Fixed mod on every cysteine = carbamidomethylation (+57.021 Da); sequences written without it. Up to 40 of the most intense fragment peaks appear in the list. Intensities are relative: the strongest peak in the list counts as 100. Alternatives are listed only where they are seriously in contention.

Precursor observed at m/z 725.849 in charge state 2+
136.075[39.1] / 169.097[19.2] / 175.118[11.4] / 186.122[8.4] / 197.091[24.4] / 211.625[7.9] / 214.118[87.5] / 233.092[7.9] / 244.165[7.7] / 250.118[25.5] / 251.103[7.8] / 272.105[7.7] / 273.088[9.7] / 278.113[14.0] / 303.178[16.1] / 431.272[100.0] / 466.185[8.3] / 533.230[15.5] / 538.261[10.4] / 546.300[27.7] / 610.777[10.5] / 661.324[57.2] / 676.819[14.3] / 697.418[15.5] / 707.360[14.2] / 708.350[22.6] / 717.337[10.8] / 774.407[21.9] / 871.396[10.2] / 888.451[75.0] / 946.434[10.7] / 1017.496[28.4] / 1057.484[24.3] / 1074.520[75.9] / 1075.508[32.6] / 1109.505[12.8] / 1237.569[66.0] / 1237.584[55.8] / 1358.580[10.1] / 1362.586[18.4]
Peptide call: VNYGENIDDQRK
ID confidence: confident, 99%
PTMs: none
Calculated mass: 1449.6848 Da
Intensity explained: 66%
Marked peaks:
y3 431.272
y4 546.300
y5 661.324
y6 774.407
y7 888.451
y8 1017.496
y9 1074.520
y10 1237.584
b2 214.118
y9-NH3 1057.484
y10-NH3²⁺ 610.777
b2-NH3 197.091
a2 186.122
prec-NH3²⁺ 717.337
internal NY-CO 250.118
internal NY 278.113
Y immonium 136.075

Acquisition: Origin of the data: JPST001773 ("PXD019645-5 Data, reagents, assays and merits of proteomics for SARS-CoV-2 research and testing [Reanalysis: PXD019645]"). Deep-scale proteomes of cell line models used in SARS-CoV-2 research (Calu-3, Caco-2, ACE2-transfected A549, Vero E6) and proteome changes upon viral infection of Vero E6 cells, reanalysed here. For digestion, trypsin was used. What were the spectra measured on? Orbitrap Fusion Lumos.